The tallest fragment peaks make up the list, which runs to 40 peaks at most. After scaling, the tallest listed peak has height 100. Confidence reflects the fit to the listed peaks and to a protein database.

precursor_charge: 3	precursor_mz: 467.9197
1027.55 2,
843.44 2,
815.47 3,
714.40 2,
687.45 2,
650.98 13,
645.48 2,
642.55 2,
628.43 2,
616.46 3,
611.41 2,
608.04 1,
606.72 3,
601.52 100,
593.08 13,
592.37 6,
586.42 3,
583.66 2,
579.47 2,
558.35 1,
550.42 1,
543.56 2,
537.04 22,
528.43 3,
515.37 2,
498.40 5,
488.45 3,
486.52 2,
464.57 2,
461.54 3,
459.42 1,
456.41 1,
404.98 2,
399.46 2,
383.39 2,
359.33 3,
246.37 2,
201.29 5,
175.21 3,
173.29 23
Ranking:
1. TVETRQAQELAR (99%)
Modified residues: none | Calculated mass: 1400.7372 Da | Share of listed intensity explained: 79% | Bond coverage: 10 of 11 | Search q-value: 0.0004 | Protein: small monomeric GTPase (HRAS, A0A6J0SYC2) | Precursor neutral mass: 1400.737 Da
Assignments:
ion	m/z
y(1) +R	175.21
y(3) +LA	359.33
y(4) +E	488.45
y(5) +Q	616.46
y(6) +A	687.45
y(7) +Q	815.47
y(8) 2+ +R	486.52
y(9) 2+ +T	537.04
y(10) 2+ +E	601.52
y(11) 2+ +V	650.98
b(2) +TV	201.29
y(10)-H2O 2+	592.37
y(10)-NH3 2+	593.08
a(2)	173.29

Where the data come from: Organism(s): Pogona vitticeps. Protein cleavage by trypsin. Tandem mass spectra were obtained on Orbitrap Fusion Lumos. Expect fragment mass errors of up to 0.5 m/z.